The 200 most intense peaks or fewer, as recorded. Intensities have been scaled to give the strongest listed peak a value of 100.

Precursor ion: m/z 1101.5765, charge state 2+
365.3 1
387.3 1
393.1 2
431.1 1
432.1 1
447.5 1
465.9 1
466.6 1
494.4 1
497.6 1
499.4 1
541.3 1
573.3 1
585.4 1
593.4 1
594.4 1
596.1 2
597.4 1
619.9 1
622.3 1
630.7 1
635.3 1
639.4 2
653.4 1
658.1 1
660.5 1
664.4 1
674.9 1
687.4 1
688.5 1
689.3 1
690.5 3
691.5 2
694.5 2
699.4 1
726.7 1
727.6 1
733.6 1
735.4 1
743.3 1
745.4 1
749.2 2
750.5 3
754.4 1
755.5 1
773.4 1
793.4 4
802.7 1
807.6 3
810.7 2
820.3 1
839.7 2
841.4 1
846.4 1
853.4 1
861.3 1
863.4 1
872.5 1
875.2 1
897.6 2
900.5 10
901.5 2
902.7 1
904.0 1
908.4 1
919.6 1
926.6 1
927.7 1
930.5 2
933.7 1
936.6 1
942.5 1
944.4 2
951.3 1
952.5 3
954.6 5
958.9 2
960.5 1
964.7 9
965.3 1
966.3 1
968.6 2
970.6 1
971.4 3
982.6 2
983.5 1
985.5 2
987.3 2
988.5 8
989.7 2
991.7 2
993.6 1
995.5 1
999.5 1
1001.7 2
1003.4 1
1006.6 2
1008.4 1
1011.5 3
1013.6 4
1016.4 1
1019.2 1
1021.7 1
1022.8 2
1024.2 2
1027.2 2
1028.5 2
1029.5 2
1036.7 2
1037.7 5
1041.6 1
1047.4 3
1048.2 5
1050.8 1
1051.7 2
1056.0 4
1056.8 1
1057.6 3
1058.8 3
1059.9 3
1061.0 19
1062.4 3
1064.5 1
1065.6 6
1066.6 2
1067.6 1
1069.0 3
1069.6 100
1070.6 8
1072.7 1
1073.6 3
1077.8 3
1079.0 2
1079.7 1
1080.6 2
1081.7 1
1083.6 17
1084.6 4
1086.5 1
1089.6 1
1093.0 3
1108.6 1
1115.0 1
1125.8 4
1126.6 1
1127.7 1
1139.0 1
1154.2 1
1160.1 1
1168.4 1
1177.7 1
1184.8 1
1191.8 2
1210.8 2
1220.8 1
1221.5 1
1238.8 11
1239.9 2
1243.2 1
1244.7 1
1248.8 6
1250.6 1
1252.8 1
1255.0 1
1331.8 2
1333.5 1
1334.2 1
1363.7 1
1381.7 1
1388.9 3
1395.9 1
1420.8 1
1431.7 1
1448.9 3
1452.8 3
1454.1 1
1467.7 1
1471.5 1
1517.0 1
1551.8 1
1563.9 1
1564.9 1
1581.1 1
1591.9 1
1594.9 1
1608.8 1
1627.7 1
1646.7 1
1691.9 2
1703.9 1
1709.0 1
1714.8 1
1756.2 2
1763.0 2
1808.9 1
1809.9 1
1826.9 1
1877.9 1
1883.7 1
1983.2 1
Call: [+229.1629]-YTQQGFGNLPIC[+57.0215]M[+15.9949]AK[+229.1629] (0.99)
Modifications: a TMT 6/10/11-plex tag on the N-terminus, carbamidomethylation on C12, oxidation on M13 and a TMT 6/10/11-plex tag on K15; Error: +0.3 ppm; Intensity explained: 12%; Cleavages seen: 7 of 14; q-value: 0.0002; Taxon: Mus musculus; Stretches of unproven order: Y1-Q4, P10-I11, C12-K15
Peak annotations: 1238.8 b9, 964.7 y6, 1248.8 y9, 954.6 b6, 1125.8 b8, 750.5 b4, 1448.9 b11, 1011.5 b7, 1452.8 y11, 1077.8 y7, 807.6 b5, 1239.9 b9 13C, 1079.0 y7 13C, 1126.6 b8 13C

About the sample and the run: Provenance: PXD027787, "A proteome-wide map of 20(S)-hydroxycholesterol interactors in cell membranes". Source organism: Mus musculus. Sample details: strain: NIH3T3; material: cell lysate; extract: biotinylated 20(S)-hydroxycholesterol probe pulldown; method: TMT10plex labelling, real-time search. Digest: trypsin. How were the ions fragmented? By CID. MS2 resolution: low (0.5 m/z tolerance).